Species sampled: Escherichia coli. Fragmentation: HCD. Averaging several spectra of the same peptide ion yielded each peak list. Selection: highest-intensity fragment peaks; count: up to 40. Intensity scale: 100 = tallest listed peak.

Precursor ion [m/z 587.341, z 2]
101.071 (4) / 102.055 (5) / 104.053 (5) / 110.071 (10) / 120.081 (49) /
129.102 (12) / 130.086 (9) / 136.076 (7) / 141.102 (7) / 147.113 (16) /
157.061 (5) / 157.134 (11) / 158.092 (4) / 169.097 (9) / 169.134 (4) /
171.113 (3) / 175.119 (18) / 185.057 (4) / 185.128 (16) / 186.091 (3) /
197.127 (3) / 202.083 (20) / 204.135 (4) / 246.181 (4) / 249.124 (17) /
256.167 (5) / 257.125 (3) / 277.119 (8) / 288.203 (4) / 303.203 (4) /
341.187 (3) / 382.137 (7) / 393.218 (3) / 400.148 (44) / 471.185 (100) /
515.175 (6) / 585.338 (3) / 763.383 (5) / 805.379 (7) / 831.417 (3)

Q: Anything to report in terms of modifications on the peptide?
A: No, nothing to report.

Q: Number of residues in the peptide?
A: Number of residues: 11.

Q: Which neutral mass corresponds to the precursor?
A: Computed: 1172.667 Da. Method: (m/z − 1.00728) × 2.

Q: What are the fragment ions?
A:
  110.071 immonium H
  129.102 y1-H2O
  130.086 y1-NH3
  147.113 y1
  157.134 a2
  185.128 b2
  204.135 y2
  763.383 y7

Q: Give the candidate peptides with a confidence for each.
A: IAIIAHVDHGK, 0.99

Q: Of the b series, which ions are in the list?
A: b2.

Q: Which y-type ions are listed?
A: y1, y2 and y7.

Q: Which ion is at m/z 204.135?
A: Ion y2 is the peak at m/z 204.135: the last 2 residues (GK), charge 1+.